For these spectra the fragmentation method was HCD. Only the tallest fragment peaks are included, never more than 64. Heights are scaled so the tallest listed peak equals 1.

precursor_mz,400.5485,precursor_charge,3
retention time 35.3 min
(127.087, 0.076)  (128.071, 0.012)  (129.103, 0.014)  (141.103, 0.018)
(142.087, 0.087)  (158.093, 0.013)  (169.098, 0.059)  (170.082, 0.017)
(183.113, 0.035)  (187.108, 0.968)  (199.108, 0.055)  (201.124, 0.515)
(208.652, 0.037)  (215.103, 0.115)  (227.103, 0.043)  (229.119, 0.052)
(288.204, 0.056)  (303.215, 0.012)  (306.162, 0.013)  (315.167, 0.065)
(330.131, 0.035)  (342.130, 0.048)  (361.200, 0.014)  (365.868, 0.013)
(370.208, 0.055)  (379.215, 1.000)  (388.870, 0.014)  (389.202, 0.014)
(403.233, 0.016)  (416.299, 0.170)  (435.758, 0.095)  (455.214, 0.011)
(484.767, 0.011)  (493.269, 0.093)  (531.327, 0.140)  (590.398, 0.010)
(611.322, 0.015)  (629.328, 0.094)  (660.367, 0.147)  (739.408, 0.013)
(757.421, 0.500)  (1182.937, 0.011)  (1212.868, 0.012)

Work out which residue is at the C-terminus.
Lysine (K)

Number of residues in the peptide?
It has 10 residues.

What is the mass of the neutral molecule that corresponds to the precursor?
Result 1198.624 Da; calc: (m/z − 1.00728) × 3.

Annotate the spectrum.
129.103 -> y1-H2O, 187.108 -> a2, 199.108 -> int PE-CO, 201.124 -> int DL-CO, 208.652 -> y3^2, 215.103 -> b2, 227.103 -> int PE, 229.119 -> int DL, 303.215 -> y2, 330.131 -> b3, 342.130 -> int PED, 370.208 -> y6-H2O^2, 379.215 -> y6^2, 416.299 -> y3, 435.758 -> y7^2, 455.214 -> int DLPE, 493.269 -> y8^2, 531.327 -> y4, 660.367 -> y5, 739.408 -> y6-H2O, 757.421 -> y6

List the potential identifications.
DVDLPEDLRK [firm]

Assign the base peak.
The peak at m/z 379.215 is the ion y6^2, which here means the last 6 residues (PEDLRK), charge 2+.

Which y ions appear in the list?
y2, y3, y4, y5, y6, y7 and y8.

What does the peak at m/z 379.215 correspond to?
m/z 379.215 = y6^2; the last 6 residues (PEDLRK), charge 2+.